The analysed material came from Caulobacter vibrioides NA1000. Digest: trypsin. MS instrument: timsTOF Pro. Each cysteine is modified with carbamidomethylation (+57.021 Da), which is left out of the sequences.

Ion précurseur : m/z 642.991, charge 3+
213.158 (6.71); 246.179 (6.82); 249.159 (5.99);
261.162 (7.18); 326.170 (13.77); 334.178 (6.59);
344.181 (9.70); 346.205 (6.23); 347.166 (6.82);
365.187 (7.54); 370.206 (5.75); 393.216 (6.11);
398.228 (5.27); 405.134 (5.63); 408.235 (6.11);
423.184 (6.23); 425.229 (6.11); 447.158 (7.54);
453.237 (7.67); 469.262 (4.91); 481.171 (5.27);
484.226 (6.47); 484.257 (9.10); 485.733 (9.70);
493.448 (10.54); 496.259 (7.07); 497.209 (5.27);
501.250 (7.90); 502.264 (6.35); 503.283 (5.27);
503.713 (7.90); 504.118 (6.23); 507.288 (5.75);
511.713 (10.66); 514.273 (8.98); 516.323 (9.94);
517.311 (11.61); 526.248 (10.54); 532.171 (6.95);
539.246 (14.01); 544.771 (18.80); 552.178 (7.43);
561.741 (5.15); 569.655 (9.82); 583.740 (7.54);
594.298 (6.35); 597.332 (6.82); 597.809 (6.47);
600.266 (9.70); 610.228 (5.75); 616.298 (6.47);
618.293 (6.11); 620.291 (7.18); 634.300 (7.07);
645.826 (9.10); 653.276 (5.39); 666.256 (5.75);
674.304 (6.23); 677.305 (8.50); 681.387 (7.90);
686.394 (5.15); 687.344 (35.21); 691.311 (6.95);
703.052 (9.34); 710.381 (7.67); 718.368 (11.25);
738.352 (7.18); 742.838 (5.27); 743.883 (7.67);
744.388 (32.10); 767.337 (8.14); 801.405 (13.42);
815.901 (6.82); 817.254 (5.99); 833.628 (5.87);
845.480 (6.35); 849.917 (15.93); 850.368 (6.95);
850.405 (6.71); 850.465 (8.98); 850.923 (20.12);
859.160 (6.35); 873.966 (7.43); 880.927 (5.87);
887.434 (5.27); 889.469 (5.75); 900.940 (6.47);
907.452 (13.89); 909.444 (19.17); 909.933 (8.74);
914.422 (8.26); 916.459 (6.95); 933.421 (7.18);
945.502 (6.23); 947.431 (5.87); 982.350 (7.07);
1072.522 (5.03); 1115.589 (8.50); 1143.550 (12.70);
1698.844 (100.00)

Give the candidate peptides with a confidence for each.
1. IDPDIWVVEIEDRDGR, confident, 99%

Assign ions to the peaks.
m/z 347.17: y_3
m/z 618.29: y_5
m/z 544.77: y_9^2
m/z 594.30: y_10^2
m/z 687.34: y_11^2
m/z 743.88: y_12^2
m/z 801.41: y_13^2
m/z 1698.84: y_14
m/z 849.92: y_14^2
m/z 326.17: b_3
m/z 423.18: b_4-H2O
m/z 710.38: int(PDIWVV)